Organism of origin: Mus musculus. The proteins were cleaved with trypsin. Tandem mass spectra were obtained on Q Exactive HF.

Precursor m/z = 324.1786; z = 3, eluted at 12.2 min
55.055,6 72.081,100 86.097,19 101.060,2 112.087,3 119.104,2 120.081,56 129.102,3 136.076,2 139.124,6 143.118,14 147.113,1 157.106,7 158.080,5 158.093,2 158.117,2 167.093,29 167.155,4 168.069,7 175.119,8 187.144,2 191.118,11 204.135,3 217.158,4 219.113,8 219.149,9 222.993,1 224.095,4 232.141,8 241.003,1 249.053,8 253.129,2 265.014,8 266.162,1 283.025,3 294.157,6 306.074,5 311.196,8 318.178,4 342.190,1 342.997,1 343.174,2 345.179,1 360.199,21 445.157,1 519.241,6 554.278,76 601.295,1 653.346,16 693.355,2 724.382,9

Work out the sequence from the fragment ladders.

Since the precursor at m/z 324.1786 has charge 3+, its neutral mass is 969.514 Da.

Start at 19.018 (water plus a proton) and follow the y series from the C-terminus:
y1 175.119: +156.101 = R
y2 232.141: +57.022 = G
y3 360.199: +128.058 = Q
y4 554.278: +194.079 = H(+57.02)
y5 653.346: +99.068 = V
y6 724.382: +71.036 = A
End of the y ladder to MH+: 246.14 = a gap, perhaps F + V

Together the steps give (246.14 Da)AVH(cam)QGR, with each open stretch written as its mass.

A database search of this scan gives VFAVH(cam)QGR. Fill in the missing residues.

246.14: VF, 246.137 by calculation
Total: 969.514 Da calculated, 969.514 Da from the precursor.

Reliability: high, 90%
Peaks accounted for: 175.119 -> y1 | 232.141 -> y2 | 360.199 -> y3 | 554.278 -> y4 | 653.346 -> y5 | 724.382 -> y6 | 318.178 -> b3 | 158.093 -> y1-NH3 | 342.190 -> y3-H2O | 343.174 -> y3-NH3 | 219.149 -> a2 | 191.118 -> int FA-CO | 219.113 -> int FA | 266.162 -> int VH(cam)-CO | 294.157 -> int VH(cam) | 72.081 -> immonium V | 112.087 -> immonium R-NH3 | 120.081 -> immonium F